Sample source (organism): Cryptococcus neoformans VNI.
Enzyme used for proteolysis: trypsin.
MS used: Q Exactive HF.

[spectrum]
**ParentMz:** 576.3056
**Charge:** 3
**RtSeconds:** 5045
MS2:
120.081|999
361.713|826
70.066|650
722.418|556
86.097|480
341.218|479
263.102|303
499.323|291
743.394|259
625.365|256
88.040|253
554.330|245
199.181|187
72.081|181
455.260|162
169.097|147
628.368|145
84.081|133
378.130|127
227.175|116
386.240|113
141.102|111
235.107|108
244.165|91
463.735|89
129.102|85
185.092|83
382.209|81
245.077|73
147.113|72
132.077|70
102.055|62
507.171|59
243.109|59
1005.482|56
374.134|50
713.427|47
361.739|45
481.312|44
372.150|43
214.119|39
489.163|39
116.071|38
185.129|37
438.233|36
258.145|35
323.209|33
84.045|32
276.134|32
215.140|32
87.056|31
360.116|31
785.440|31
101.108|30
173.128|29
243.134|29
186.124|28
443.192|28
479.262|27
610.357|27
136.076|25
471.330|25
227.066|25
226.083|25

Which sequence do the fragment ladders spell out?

Since the precursor at m/z 576.3056 has charge 3+, its neutral mass is 1725.895 Da.

Starting from water plus a proton (19.018), the y series reads from the C-terminus:
y1 147.113: +128.095 = K
y2 244.165: +97.052 = P
y3 341.218: +97.053 = P
y4 455.260: +114.042 = N
y5 554.330: +99.070 = V
y6 625.365: +71.035 = A
y7 722.418: +97.053 = P
Gap between the last y ion and the whole peptide (MH+): 1004.48 = a gap, not read here

b series read N-terminus first; origin at a proton (1.007):
b2 186.124: +185.117 = a gap consistent with G + K
b4 386.240: +200.116 = a gap consistent with L/I + S, or T + V
b5 499.323: +113.083 = L/I
b6 628.368: +129.045 = E
b7 743.394: +115.026 = D
b9 1005.482: +262.088 = a gap consistent with D + F, or M + M

So far the sequence reads <gap 185.117><gap 200.116>LED<gap 262.088>PAVNPPK, with masses in place of the unread parts. Mass does not tell L from I, so L stands for either.

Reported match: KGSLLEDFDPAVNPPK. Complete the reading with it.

Gap 185.117 -> KG (185.116)
Gap 200.116 -> SL (200.116)
Gap 262.088 -> FD (262.095)
Total: 1725.894 Da calculated, 1725.895 Da from the precursor.

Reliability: 99%
Ions assigned: 70.066 = P immonium, 72.081 = V immonium, 84.045 = E-H2O immonium, 84.081 = K-NH3 immonium, 86.097 = L/I immonium, 87.056 = N immonium, 88.040 = D immonium, 101.108 = a1, 102.055 = E immonium, 120.081 = F immonium, 129.102 = y1-H2O, 147.113 = y1, 169.097 = b2-NH3, 186.124 = b2, 199.181 = int. LL-CO, 214.119 = int. VN, 215.140 = int. LE-CO, 227.066 = int. ED-H2O, 227.175 = int. LL, 235.107 = int. DF-CO, 243.134 = int. LE, 244.165 = y2, 245.077 = int. ED, 258.145 = int. GSL, 263.102 = int. DF, 323.209 = y3-H2O, 341.218 = y3, 361.713 = y7 2+, 378.130 = int. DFD, 382.209 = int. PAVN, 386.240 = b4, 438.233 = y4-NH3, 455.260 = y4, 471.330 = a5, 479.262 = int. PAVNP, 481.312 = b5-H2O, 499.323 = b5, 507.171 = int. EDFD, 554.330 = y5, 610.357 = b6-H2O, 625.365 = y6, 628.368 = b6, 722.418 = y7, 743.394 = b7, 1005.482 = b9